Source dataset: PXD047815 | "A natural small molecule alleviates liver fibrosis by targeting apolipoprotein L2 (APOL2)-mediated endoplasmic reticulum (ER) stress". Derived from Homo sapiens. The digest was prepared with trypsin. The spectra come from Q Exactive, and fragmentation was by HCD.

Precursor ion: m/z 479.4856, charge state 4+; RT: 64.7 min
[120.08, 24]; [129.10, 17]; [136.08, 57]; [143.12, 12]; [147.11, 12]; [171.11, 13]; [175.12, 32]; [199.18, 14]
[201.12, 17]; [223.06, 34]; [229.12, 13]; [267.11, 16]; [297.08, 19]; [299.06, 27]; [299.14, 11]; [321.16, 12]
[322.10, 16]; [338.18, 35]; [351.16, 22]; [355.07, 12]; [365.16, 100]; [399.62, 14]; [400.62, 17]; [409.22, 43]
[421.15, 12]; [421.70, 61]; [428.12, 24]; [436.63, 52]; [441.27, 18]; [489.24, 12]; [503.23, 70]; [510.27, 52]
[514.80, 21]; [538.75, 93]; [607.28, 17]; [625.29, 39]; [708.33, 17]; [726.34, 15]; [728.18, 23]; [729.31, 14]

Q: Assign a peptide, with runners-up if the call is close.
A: HEMPPHIYAITDTAYR - very strong, 99%

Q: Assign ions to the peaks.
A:
imm Y	136.08
y1	175.12
b2	267.11
y2-NH3	321.16
y2	338.18
b6++	365.16
y3	409.22
b7++	421.70
b8++	503.23
y4	510.27
b9++	538.75
y5-H2O	607.28
y5	625.29
y6-H2O	708.33
y6	726.34
b6	729.31

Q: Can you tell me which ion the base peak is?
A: The peak at m/z 365.16 is b6++: the first 6 residues (HEMPPH), charge 2+.

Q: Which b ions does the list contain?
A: b2, b6, b7, b8 and b9.

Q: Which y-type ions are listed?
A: y1, y2, y3, y4, y5 and y6.

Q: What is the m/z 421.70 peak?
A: Ion b7++ is the peak at m/z 421.70: the first 7 residues (HEMPPHI), charge 2+.